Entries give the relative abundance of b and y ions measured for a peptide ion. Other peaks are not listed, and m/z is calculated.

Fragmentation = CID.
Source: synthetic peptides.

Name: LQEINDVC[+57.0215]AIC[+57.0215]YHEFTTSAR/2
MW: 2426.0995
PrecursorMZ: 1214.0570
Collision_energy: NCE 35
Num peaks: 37
371.193 30 b3
434.236 50 y4
484.277 20 b4
535.283 110 y5
598.320 20 b5
682.352 300 y6
692.819 10 y11²⁺
713.346 60 b6
808.353 30 y13²⁺
811.394 300 y7
812.415 150 b7
857.887 120 y14²⁺
915.401 70 y15²⁺
946.919 20 b15²⁺
948.453 460 y8
972.445 140 b8
997.443 20 b16²⁺
1028.964 190 y17²⁺
1043.483 80 b9
1047.967 10 b17²⁺
1093.486 250 y18²⁺
1111.517 340 y9
1156.567 100 b10
1157.515 50 y19²⁺
1271.547 999 y10
1316.597 20 b11
1384.631 310 y11
1455.669 310 y12
1479.661 20 b12
1615.699 609 y13
1616.720 639 b13
1714.768 310 y14
1745.762 150 b14
1829.795 60 y15
1892.831 50 b15
1943.837 90 y16
1993.878 30 b16

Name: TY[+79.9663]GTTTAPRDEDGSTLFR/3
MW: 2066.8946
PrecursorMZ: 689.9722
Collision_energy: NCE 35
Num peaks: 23
340.690 10 y6²⁺
345.085 160 b2
402.106 40 b3
503.154 50 b4
515.224 20 b9²⁺
536.319 10 y4
572.737 20 b10²⁺
598.289 20 y10²⁺
604.201 20 b5
623.351 20 y5
637.258 10 b11²⁺
646.815 450 y11²⁺
680.373 150 y6
682.334 250 y12²⁺
705.249 10 b6
732.857 270 y13²⁺
776.286 20 b7
783.381 350 y14²⁺
795.400 40 y7
833.905 190 y15²⁺
862.416 999 y16²⁺
924.442 20 y8
983.931 120 y17²⁺

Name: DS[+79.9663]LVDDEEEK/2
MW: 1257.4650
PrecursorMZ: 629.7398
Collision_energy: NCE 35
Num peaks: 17
276.155 40 y2
283.033 30 b2
396.117 50 b3
405.198 50 y3
488.727 20 y8²⁺
495.185 340 b4
534.241 100 y4
572.226 140 y9²⁺
610.212 80 b5
649.268 110 y5
725.239 30 b6
764.294 999 y6
854.282 10 b7
863.363 290 y7
976.447 50 y8
983.324 20 b8
1112.367 30 b9

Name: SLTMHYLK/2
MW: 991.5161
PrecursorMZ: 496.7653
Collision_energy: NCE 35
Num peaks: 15
147.113 30 y1
201.123 150 b2
260.197 40 y2
280.663 10 y4²⁺
302.171 90 b3
346.183 10 y5²⁺
396.707 599 y6²⁺
423.260 130 y3
453.249 120 y7²⁺
560.319 200 y4
570.270 60 b5
691.360 260 y5
733.334 70 b6
792.407 999 y6
846.418 190 b7

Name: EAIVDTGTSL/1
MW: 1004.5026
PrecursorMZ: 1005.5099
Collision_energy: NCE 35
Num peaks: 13
314.171 21 b3
377.203 21 y4
413.239 42 b4
478.251 351 y5
528.266 128 b5
593.278 521 y6
629.314 308 b6
686.336 255 b7
692.346 425 y7
787.383 882 b8
805.430 223 y8
874.415 999 b9
876.467 106 y9